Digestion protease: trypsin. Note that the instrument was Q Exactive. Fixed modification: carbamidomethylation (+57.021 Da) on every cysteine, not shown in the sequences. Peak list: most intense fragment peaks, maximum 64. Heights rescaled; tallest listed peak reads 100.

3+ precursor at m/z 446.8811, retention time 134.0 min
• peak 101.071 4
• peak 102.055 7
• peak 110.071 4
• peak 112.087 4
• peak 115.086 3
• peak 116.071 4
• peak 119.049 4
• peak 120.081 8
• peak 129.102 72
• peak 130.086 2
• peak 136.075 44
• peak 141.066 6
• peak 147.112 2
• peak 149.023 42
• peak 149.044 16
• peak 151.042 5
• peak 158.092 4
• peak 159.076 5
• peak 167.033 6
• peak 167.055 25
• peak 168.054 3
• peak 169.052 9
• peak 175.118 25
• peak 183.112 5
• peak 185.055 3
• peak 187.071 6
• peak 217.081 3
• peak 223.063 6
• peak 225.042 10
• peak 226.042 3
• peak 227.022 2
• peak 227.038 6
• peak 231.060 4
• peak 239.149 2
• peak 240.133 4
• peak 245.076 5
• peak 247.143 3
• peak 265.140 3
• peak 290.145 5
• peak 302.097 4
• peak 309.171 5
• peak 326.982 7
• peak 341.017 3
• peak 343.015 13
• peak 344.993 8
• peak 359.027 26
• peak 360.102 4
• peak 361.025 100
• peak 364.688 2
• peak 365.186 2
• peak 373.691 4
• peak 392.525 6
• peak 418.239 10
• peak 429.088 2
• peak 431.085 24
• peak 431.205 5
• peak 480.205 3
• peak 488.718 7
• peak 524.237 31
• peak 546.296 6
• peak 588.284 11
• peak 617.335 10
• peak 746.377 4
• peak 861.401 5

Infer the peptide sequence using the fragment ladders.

At charge 3+, a precursor m/z of 446.8811 gives a neutral mass of 1337.621 Da.

Beginning at water plus a proton (19.018), read the y ions from the C-terminus:
y1 175.118: +156.100 = R
y2 290.145: +115.027 = D
y3 418.239: +128.094 = K
y4 546.296: +128.057 = Q
y5 617.335: +71.039 = A
y6 746.377: +129.042 = E
y7 861.401: +115.024 = D
Gap between the last y ion and the whole peptide (MH+): 477.23 = a gap (residues unknown)

From these steps alone: {477.23}DEAQKDR.

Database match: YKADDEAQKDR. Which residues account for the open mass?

477.23 Da is YKAD, whose residues add up to 477.222.
The whole peptide comes to 1337.621 Da, against 1337.621 measured.

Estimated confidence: 99%
Fragment assignments:
ion	m/z
imm(Y)	136.075
y9++	524.237
y1	175.118
y10++	588.284
y3	418.239
y5	617.335
y8++	488.718
imm(E)	102.055
y4	546.296
y10+++	392.525
y7++	431.205
y2	290.145
y5++	309.171
y7	861.401
int ADD	302.097
y6++	373.691
y6	746.377
imm(Q)	101.071
imm(R-NH3)	112.087
int DDE	360.102
y1-NH3	158.092
y4-NH3++	265.140
y8-NH3++	480.205
y6-H2O++	364.688